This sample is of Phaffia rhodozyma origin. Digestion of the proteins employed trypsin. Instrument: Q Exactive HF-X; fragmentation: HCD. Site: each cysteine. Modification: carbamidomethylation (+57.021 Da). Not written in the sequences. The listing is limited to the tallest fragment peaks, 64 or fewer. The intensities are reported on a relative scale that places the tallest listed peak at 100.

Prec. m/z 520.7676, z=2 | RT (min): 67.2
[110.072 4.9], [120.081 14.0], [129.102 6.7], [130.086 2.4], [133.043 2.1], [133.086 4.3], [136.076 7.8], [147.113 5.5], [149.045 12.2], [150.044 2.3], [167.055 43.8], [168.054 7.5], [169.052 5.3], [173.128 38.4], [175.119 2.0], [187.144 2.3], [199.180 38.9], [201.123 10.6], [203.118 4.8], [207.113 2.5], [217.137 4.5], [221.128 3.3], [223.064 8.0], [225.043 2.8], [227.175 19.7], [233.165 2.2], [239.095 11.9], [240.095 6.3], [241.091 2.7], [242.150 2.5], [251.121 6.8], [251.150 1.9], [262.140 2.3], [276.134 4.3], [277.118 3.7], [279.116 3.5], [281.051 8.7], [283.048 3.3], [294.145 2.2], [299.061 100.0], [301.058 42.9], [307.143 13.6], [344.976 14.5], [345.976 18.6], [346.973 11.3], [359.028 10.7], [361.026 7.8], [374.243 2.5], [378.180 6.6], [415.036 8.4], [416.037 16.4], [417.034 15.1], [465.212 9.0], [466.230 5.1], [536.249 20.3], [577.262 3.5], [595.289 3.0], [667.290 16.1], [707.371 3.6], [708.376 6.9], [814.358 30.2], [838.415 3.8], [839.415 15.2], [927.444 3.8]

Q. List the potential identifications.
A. LLFMASACK
Probability: 99%

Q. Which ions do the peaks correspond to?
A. y_1 = 147.113, y_2 = 307.143, y_3 = 378.180, y_4 = 465.212, y_5 = 536.249, y_6 = 667.290, y_7 = 814.358, y_8 = 927.444, b_2 = 227.175, b_3 = 374.243, y_1-H2O = 129.102, y_1-NH3 = 130.086, a_2 = 199.180, immonium F = 120.081, immonium C(cam) = 133.043